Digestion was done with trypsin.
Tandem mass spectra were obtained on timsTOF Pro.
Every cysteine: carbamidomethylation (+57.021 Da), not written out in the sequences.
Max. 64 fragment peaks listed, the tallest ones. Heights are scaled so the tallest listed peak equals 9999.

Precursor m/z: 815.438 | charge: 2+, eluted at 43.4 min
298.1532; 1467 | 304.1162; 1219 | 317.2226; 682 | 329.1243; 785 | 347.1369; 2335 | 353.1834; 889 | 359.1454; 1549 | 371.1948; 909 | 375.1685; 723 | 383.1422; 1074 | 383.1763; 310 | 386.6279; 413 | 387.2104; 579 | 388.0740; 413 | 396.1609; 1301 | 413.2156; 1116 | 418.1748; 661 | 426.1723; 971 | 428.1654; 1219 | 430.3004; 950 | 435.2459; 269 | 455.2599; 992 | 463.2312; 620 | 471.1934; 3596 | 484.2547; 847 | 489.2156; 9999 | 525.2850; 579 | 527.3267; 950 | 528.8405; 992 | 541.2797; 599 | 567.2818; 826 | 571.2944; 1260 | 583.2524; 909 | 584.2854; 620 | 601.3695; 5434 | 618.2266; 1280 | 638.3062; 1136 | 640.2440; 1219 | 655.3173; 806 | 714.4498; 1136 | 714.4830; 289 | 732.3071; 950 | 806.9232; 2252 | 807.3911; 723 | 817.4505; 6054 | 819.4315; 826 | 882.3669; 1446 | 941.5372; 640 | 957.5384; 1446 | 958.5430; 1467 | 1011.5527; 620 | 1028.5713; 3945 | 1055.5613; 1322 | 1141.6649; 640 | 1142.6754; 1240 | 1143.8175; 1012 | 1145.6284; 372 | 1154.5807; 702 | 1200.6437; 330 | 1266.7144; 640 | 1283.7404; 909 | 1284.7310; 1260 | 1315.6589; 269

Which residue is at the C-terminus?
K, lysine.

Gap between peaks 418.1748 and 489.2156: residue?
The two peaks differ by 71.0408; this matches alanine (A), residue mass 71.0371.

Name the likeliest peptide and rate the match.
NTMAAIADQLGNIGIK (99%)

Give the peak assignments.
b5 489.2156, y6 601.3695, y10 1028.5713, b5-H2O 471.1934, b3 347.1369, prec-NH3++ 806.9232, y9 13C 958.5430, y9 957.5384, y7 714.4498, int(QLGN) 413.2156, y4 430.3004, y5-NH3 527.3267, int(AIAD) 371.1948, y13 1283.7404, b7-H2O 655.3173, b3-H2O 329.1243, int(TMAA) 375.1685, y3 317.2226, b4 418.1748, y11 1141.6649, y13-NH3 1266.7144, b6-H2O 584.2854, y10-NH3 1011.5527

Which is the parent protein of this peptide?
Oligopeptide ABC transporter, periplasmic oligopeptide-binding protein (BruAb2_0684, Q577U3), residues 383 to 398.

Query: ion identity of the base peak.
The m/z 489.2156 peak is b5, meaning the first 5 residues (NTMAA), charge 1+.

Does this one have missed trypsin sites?
The peptide contains none.